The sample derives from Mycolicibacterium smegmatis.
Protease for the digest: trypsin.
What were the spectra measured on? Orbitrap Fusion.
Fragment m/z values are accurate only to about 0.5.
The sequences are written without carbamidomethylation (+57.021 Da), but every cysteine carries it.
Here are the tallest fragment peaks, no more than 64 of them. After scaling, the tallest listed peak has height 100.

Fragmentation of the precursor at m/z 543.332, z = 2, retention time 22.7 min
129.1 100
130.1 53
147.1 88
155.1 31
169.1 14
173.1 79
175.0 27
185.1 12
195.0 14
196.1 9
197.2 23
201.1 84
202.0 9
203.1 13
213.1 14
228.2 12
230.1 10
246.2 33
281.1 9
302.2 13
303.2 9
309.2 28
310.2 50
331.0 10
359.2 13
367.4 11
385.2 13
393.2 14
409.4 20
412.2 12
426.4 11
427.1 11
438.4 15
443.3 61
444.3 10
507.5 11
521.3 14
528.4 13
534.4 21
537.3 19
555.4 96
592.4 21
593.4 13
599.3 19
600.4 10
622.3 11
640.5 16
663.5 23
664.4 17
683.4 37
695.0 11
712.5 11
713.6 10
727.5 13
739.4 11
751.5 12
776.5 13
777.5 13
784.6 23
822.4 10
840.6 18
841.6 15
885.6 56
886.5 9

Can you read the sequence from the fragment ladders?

At charge 2+, a precursor m/z of 543.332 gives a neutral mass of 1084.649 Da.

y ladder as read from the C-terminus, with water plus a proton (19.018) as the base:
y1 147.1: +128.1 = K/Q
y2 246.2: +99.1 = V
y3 359.2: +113.0 = L/I
y5 555.4: +196.2 = maybe P + V; order not shown
y6 683.4: +128.0 = K/Q
y7 784.6: +101.2 = T
y8 885.6: +101.0 = T
What remains between the final y ion and the whole peptide (MH+)? 200.1 = maybe A + E, or L/I + S, or T + V; order not shown

b ions: N-terminus first, starting mass one proton (1.007):
b2 201.1: +200.1 = maybe A + E, or L/I + S, or T + V; order not shown
b3 302.2: +101.1 = T
b? 727.5: +425.3 = a gap that this step does not resolve
b? 840.6: +113.1 = L/I
How far from the last b ion to MH+ minus water? 227.0 = maybe A + R, or K/Q + V, or L/I + N; order not shown

Reading, N- to C-terminus: <gap 200.1>TT(K/Q)<gap 196.2>LV(K/Q) (unresolved stretches are given as masses). Mass does not tell L from I, so L stands for either.

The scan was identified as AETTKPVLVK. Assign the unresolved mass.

200.1 Da is AE, whose residues add up to 200.080.
196.2 Da is PV, whose residues add up to 196.121.
Peptide mass: 1084.649 Da (calculated).

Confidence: 0.99
Marked peaks: y1-H2O (129.1), y5 (555.4), y1 (147.1), b2 (201.1), a2 (173.1), y8 2+ (443.3), y8 (885.6), y6 (683.4), y2 (246.2), y7 (784.6), prec-H2O 2+ (534.4), b8 (840.6), y3 (359.2), b7 (727.5), b3 (302.2), b4-H2O (385.2), y2-H2O (228.2), b8-H2O (822.4), y8 iso1 (886.5)